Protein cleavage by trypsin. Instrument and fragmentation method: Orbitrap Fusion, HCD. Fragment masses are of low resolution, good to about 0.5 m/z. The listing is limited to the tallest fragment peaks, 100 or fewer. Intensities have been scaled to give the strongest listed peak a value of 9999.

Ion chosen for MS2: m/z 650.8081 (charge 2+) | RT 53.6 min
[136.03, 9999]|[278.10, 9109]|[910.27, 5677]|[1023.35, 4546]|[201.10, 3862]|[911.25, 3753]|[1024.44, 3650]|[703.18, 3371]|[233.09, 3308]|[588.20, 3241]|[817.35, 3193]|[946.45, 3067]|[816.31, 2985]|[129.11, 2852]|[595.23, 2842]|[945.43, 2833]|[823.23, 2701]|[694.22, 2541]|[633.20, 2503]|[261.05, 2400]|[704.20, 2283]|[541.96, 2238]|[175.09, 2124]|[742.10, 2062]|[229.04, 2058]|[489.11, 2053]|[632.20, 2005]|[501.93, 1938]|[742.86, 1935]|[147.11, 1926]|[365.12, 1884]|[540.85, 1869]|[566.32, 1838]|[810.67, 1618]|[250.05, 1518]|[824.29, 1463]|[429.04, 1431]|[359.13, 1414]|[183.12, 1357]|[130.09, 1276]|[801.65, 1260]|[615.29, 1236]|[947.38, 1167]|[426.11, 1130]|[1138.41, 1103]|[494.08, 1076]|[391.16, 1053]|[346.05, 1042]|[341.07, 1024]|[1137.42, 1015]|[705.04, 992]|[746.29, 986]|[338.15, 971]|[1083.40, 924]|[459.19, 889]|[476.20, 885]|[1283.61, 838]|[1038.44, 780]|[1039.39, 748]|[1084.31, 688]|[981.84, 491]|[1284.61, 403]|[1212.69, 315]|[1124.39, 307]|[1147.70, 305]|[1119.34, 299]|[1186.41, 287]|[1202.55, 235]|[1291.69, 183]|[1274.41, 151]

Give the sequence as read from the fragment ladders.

Taking the precursor at m/z 650.8081 with its charge of 2+, we get a neutral mass of 1299.602 Da.

Here is the y series, read from the C-terminus and starting from water plus a proton (19.018):
y1 147.11: +128.09 = K/Q
y3 365.12: +218.01 = possibly A + F, or A + M(+15.99), or C + D, or M + S
y4 494.08: +128.96 = E
y5 595.23: +101.15 = T
y6 694.22: +98.99 = V
y7 823.23: +129.01 = E
y8 910.27: +87.04 = S
y9 1023.35: +113.08 = L/I
y10 1137.42: +114.07 = N
Step from the last y ion to MH+: 163.19 = Y

Combined: YNLSEVTE[gap 218.01](K/Q). These steps give only the mass of each gap. Mass does not tell L from I, so L stands for either.

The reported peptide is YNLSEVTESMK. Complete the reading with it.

Gap 218.01 -> SM (218.073)
Peptide mass: 1299.602 Da (calculated).

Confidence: 99%
Ion assignments: 147.11 y(1), 250.05 a(2), 261.05 y(2)-NH3 or b(2)-NH3, 278.10 y(2) or b(2), 365.12 y(3), 391.16 b(3), 476.20 y(4)-H2O, 494.08 y(4), 595.23 y(5), 694.22 y(6), 823.23 y(7), 824.29 y(7)+i, 910.27 y(8), 911.25 y(8)+i, 1023.35 y(9), 1024.44 y(9)+i, 1119.34 y(10)-H2O, 1137.42 y(10)